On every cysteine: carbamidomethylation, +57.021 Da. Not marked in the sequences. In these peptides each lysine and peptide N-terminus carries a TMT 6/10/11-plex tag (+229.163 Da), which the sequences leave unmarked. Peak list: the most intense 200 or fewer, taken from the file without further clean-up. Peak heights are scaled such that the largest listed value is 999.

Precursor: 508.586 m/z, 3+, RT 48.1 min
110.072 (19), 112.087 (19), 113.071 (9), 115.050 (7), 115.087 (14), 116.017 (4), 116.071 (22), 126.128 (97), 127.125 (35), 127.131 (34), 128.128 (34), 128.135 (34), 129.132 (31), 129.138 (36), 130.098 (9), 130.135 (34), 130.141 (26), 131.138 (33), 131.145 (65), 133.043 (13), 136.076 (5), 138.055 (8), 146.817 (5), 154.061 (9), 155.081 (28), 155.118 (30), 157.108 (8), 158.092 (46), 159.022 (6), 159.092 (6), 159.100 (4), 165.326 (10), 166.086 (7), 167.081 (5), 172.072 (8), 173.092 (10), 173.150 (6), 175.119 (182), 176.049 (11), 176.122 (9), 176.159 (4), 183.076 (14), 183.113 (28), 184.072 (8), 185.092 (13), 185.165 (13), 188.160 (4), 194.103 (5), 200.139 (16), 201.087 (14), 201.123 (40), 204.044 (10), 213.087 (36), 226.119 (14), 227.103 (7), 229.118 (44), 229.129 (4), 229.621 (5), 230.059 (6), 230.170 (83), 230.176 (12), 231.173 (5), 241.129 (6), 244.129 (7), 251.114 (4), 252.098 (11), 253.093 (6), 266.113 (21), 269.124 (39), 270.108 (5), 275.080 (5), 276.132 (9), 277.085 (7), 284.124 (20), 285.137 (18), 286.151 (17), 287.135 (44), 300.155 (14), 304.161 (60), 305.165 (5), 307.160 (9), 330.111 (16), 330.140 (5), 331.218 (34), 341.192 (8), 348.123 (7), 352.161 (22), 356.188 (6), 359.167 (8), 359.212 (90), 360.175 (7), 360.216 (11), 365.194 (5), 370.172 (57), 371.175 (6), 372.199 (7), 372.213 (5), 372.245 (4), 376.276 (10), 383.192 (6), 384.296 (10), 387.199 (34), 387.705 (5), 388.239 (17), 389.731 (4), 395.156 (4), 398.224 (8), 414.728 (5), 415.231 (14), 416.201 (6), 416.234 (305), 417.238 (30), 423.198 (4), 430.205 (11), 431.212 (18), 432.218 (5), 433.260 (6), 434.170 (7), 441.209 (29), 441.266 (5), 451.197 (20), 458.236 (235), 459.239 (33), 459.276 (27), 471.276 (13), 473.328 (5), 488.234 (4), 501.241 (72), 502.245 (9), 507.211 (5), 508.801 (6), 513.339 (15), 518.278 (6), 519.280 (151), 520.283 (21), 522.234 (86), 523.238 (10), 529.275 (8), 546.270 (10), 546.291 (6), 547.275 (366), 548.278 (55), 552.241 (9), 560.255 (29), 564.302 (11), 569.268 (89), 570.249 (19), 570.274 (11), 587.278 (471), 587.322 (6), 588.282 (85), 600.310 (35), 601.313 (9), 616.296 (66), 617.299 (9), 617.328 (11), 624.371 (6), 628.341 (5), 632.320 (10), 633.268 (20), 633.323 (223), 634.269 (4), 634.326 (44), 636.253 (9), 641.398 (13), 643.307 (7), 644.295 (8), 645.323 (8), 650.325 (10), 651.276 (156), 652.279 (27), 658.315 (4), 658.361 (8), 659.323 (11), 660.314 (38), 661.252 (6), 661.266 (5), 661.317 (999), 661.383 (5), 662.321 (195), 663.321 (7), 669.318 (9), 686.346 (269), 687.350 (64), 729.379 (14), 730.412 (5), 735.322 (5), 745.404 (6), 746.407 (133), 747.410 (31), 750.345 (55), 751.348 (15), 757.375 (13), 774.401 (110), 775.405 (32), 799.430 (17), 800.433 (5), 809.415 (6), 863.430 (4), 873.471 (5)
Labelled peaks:
175.119 y1
304.161 y2
451.197 y3
522.234 y4
651.276 y5
750.345 y6
863.430 y7
359.212 b1
416.234 b2
547.275 b3
661.317 b4
774.401 b5
873.471 b6
157.108 y1-H2O
158.092 y1-NH3
286.151 y2-H2O
287.135 y2-NH3
387.199 y3-CH4SO
434.170 y3-NH3
458.236 y4-CH4SO
587.278 y5-CH4SO
633.268 y5-H2O
686.346 y6-CH4SO
799.430 y7-CH4SO
398.224 b2-H2O
643.307 b4-H2O
644.295 b4-NH3
757.375 b5-NH3
331.218 a1
388.239 a2
519.280 a3
633.323 a4
746.407 a5
173.092 internal-EA-CO
183.076 internal-EA-H2O
201.087 internal-EA
201.123 internal-VE-CO
229.118 internal-VE
277.085 internal-M(+15.99)E
300.155 internal-VEA
330.111 internal-EAM(+15.99)-H2O
348.123 internal-EAM(+15.99)
112.087 immonium R-NH3
230.170 intact tag
126.128 reporter
127.125 reporter
127.131 reporter
128.128 reporter
128.135 reporter
129.132 reporter
129.138 reporter
130.135 reporter
130.141 reporter
131.138 reporter
131.145 reporter
176.122 y1 M+1
231.173 intact tag M+1
305.165 y2 M+1
360.216 b1 M+1
417.238 b2 M+1
459.239 y4-CH4SO M+1
520.283 a3 M+1
523.238 y4 M+1
548.278 b3 M+1
588.282 y5-CH4SO M+1
634.269 y5-H2O M+1
634.326 a4 M+1
652.279 y5 M+1
662.321 b4 M+1
663.321 b4 M+2
687.350 y6-CH4SO M+1
747.410 a5 M+1
751.348 y6 M+1
775.405 b5 M+1
800.433 y7-CH4SO M+1
Proposed peptide: EGMNIVEAM(+15.99)ER
P(correct): 99%
Alternative assignments: -
Explained intensity: 78%
Bonds covered: 10 of 10
Source protein: Peptidyl-prolyl cis-trans isomerase A (PPIA, P62937)
Species: Homo sapiens

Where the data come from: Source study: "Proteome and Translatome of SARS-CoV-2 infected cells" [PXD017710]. This one is from Homo sapiens. The sample: run type: fraction series; material: cells; fraction: 2. Proteolytic enzyme: trypsin. Mass spectrometer Q Exactive HF, fragmentation HCD.